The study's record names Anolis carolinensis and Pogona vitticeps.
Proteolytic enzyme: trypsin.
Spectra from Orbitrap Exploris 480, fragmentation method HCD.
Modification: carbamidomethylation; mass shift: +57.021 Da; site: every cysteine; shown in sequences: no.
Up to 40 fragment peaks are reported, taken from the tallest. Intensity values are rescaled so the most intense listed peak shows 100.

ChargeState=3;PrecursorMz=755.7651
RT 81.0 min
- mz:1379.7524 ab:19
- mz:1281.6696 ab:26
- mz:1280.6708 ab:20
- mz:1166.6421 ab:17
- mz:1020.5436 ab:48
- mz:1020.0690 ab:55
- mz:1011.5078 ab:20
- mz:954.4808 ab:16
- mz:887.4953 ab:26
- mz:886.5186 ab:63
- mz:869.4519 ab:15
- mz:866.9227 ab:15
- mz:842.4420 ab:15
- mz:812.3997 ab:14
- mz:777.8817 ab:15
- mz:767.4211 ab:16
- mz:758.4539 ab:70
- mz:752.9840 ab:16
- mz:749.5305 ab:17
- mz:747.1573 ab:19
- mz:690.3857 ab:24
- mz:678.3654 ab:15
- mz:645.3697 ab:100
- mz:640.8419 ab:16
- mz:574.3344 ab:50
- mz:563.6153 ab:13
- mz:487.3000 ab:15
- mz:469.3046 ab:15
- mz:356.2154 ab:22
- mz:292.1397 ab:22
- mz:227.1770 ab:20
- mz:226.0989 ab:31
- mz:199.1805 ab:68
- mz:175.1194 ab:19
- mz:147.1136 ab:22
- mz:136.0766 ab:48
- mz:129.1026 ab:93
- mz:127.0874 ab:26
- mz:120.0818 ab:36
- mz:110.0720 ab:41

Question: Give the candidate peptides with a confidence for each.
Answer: LIELLRSPDENVQLASAGALR
How sure: 0.99

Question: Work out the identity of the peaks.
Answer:
m/z 175.1194: y1
m/z 199.1805: a2
m/z 227.1770: b2
m/z 356.2154: b3
m/z 469.3046: b4
m/z 487.3000: y5
m/z 574.3344: y6
m/z 640.8419: b11++
m/z 645.3697: y7
m/z 690.3857: b12++
m/z 758.4539: y8
m/z 842.4420: y16++
m/z 886.5186: y9
m/z 1166.6421: b10
m/z 1280.6708: b11
m/z 1281.6696: b11 13C
m/z 1379.7524: b12

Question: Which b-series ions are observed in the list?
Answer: b2, b3, b4, b10, b11 and b12.

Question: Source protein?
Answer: Plakophilin-1 (PKP1, A0A6J0SNS3, Pogona vitticeps), residues 306 to 326.

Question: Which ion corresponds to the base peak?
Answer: The peak at m/z 645.3697 is the ion y7, which here means the last 7 residues (ASAGALR), charge 1+.